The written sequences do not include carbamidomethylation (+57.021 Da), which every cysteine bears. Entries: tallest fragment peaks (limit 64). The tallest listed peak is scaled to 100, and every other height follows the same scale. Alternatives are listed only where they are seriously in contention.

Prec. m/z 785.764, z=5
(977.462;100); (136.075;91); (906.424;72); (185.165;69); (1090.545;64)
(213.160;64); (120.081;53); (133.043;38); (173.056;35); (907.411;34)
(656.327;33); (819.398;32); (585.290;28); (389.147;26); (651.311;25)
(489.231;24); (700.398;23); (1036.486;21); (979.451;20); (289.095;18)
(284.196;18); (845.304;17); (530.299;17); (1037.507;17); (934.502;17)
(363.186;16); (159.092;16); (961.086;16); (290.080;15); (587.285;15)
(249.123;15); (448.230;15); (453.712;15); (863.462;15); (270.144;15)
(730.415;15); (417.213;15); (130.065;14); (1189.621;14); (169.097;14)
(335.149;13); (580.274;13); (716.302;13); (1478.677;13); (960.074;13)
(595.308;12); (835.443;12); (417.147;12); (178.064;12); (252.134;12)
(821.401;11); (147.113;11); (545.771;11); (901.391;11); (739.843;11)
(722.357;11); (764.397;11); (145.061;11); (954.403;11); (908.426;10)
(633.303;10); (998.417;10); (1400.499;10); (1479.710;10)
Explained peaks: y8 = 977.462, imm(Y) = 136.075, y7 = 906.424, a2 = 185.165, y9 = 1090.545, b2 = 213.160, imm(F) = 120.081, imm(C(cam)) = 133.043, y5 = 656.327, y6 = 819.398, y4 = 585.290, VCE internal = 389.147, y11-NH3^2 = 651.311, y8^2 = 489.231, b7 = 700.398, CQ internal = 289.095, b3 = 284.196, b9 = 934.502, CE internal = 290.080, TF internal = 249.123, y3 = 448.230, y7^2 = 453.712, b8 = 863.462, PAT internal = 270.144, PATF internal = 417.213, y10 = 1189.621, AP internal = 169.097, y2 = 335.149, PATFY internal = 580.274, y12 = 1478.677, y23^3 = 960.074, y10^2 = 595.308, PAT-H2O internal = 252.134, y9^2 = 545.771, y12^2 = 739.843
Ranking:
* VLAPATFYAICQQDSCHQEQVCEVIASYAHLCR, probability 0.99
Modified residues: only the fixed ones | Chemical formula: C168H258N48O53S4 | Share of listed intensity explained: 70% | Bond coverage: 16 of 32 | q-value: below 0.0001 | Taxon: Homo sapiens | Measured neutral mass: 3923.784 Da

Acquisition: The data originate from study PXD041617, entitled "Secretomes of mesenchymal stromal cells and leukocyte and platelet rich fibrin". Derived from Homo sapiens. The study compares the secreted proteome of human bone marrow mesenchymal stromal cells with that of leukocyte- and platelet-rich fibrin, an established growth-factor therapy, in the context of wound healing and regeneration. Conditioned media from three donors per group were analysed by label-free quantitative proteomics, with an additional pooled sample per group. Experimental condition: material: L-PRF conditioned medium; extract: conditioned medium, 3 kDa ultrafiltration. enzyme=trypsin. Precursors were fragmented using HCD; instrument: LTQ Orbitrap Elite.